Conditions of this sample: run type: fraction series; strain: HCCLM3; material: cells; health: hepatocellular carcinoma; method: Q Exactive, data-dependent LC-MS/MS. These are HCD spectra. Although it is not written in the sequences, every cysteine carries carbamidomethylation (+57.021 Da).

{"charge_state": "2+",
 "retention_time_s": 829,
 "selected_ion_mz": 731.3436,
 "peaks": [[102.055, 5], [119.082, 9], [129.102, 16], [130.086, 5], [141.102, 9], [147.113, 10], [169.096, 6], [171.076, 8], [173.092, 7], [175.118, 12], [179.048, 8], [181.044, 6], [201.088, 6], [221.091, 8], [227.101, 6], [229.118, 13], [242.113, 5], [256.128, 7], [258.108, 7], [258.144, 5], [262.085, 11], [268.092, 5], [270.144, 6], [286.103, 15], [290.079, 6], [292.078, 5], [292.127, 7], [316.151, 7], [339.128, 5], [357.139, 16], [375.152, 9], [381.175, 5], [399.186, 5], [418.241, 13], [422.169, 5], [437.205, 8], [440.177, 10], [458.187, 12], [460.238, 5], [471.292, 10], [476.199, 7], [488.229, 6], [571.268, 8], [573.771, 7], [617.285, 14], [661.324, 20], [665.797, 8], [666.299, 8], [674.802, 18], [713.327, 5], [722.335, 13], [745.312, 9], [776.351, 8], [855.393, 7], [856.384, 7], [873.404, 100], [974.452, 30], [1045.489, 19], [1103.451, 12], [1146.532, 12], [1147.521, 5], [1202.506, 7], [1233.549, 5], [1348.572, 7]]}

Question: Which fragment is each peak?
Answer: 873.404 is y7, 974.452 is y8, 661.324 is y5, 1045.489 is y9, 674.802 is y12^2, 129.102 is y1-18, 617.285 is y11^2, 722.335 is parent-18^2, 229.118 is b2, 418.241 is y3, 1146.532 is y10, 147.113 is y1, 375.152 is N[+0.9840]STA internal, 571.268 is b6-18, 776.351 is y6, 666.299 is y12-18^2 M+1, 437.205 is y7^2, 665.797 is y12-18^2, 173.092 is TA internal, 855.393 is y7-18, 316.151 is b3, 573.771 is y10^2, 856.384 is y7-17, 488.229 is b5, 270.144 is ATP internal, 130.086 is y1-17, 399.186 is b4-18, 460.238 is a5

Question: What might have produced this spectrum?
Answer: IN[+0.9840]STATPDQDRDK
Est. probability: 0.99

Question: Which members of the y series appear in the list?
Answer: y1, y3, y5, y6, y7, y8, y9, y10, y11 and y12.